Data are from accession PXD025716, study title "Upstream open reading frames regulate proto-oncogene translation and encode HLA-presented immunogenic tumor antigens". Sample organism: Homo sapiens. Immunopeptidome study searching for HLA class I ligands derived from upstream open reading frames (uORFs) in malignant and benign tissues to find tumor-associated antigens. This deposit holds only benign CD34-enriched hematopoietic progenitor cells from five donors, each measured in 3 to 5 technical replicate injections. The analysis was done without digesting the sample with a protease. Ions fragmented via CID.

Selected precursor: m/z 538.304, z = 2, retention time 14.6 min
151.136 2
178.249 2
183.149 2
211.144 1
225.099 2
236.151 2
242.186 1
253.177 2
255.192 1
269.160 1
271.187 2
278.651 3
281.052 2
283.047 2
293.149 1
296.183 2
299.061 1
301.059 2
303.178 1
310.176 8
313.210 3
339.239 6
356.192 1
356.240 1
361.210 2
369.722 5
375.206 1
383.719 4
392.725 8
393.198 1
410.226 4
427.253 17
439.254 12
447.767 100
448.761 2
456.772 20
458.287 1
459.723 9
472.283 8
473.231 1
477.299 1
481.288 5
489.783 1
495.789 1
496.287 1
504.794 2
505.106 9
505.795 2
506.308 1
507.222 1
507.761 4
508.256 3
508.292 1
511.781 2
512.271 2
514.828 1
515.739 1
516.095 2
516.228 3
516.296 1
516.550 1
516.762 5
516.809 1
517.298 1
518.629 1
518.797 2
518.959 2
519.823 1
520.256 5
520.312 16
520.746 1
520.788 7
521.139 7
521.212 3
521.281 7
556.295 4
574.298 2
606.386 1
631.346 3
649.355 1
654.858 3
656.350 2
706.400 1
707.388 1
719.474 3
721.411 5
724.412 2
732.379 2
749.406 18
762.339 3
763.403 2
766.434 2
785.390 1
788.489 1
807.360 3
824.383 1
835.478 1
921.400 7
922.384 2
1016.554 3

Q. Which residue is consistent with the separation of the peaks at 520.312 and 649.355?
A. Measured gap 129.043 versus residue mass 129.043: a match to glutamate (E).

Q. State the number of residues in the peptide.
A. Its length is 8 residues.

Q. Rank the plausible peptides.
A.
1. RRNEPIKY [0.99]

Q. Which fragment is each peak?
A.
mz,ion
183.149,internal PI-CO
211.144,internal PI
242.186,internal IK
278.651,b4++
293.149,y2-NH3
296.183,b2-NH3
310.176,y2
313.210,b2
339.239,internal PIK
375.206,b6-NH3++
383.719,b6++
410.226,b3-NH3
427.253,b3
439.254,b7-NH3++
447.767,b7++
520.312,y4
556.295,b4
631.346,y5-H2O
649.355,y5
749.406,b6-NH3
763.403,y6
766.434,b6